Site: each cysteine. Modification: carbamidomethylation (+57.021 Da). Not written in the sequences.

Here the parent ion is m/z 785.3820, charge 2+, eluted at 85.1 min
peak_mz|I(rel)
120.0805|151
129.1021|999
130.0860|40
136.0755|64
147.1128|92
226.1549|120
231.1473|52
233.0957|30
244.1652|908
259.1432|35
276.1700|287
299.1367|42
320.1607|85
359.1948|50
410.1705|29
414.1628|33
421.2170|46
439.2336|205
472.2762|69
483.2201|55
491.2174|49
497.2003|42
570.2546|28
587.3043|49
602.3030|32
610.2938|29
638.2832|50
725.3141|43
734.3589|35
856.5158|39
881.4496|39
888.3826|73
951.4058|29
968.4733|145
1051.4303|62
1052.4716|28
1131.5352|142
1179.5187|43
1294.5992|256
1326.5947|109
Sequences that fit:
- FKYYSFFDLDPK (confidence 99%)
PTMs: none
Formula: C79H104N14O20
Monoisotopic mass: 1568.7551 Da
Protein match: Fermitin family homolog 3 (FERMT3, Q86UX7)
Location: 251-262
Organism: Homo sapiens
Order not shown by the fragments: F1-K2, S5-F7
Fragment annotation: y1-H2O (129.1021), y2 (244.1652), b2 (276.1700), y10 (1294.5992), b3 (439.2336), Imm-F (120.0805), y8 (968.4733), y9 (1131.5352), y2-H2O (226.1549), b10 (1326.5947), y1 (147.1128), y4 (472.2762), Imm-Y (136.0755), y3 (359.1948), internal-FDLD (491.2174), y5 (587.3043), internal-SFFD (497.2003), y1-NH3 (130.0860), b2-NH3 (259.1432), internal-YYS (414.1628), b4 (602.3030), internal-FFD (410.1705)

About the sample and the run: Taxonomy: Homo sapiens. The proteins underwent trypsin digestion. Note that fragmentation was by HCD.